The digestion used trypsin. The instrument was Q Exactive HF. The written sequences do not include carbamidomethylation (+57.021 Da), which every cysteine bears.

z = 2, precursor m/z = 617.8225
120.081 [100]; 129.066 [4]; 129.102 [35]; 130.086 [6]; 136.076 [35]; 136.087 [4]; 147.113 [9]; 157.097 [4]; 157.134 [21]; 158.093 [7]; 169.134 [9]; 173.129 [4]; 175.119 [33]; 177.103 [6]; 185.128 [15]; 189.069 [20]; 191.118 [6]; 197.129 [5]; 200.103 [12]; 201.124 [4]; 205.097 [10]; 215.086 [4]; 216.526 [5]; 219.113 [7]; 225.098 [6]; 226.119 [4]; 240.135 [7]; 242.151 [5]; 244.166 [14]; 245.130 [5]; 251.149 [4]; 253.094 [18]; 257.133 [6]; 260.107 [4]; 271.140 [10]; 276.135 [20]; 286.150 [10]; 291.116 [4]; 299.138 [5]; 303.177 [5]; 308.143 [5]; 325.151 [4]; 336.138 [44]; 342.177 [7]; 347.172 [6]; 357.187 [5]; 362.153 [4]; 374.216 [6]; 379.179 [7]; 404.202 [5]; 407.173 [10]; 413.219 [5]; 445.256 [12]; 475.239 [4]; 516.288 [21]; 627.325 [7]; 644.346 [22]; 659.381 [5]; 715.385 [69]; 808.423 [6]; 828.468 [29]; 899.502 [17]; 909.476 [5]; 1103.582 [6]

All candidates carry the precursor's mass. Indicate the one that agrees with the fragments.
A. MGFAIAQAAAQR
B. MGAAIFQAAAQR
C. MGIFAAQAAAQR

A, namely MGFAIAQAAAQR.

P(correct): 99%
Ion assignments: 120.081 [imm F], 715.385 [y7], 336.138 [b3], 175.119 [y1], 828.468 [y8], 644.346 [y6], 516.288 [y5], 157.134 [int AI-CO], 189.069 [b2], 276.135 [int GFA], 899.502 [y9], 185.128 [int AI], 200.103 [int AQ], 445.256 [y4], 271.140 [int AQA], 286.150 [y2-NH3], 205.097 [int GF], 407.173 [b4], 342.177 [int AQAA], 158.093 [y1-NH3], 379.179 [a4], 219.113 [int FA], 627.325 [y6-NH3], 177.103 [int GF-CO], 1103.582 [y11], 191.118 [int FA-CO], 374.216 [y3], 303.177 [y2], 357.187 [y3-NH3], 308.143 [a3]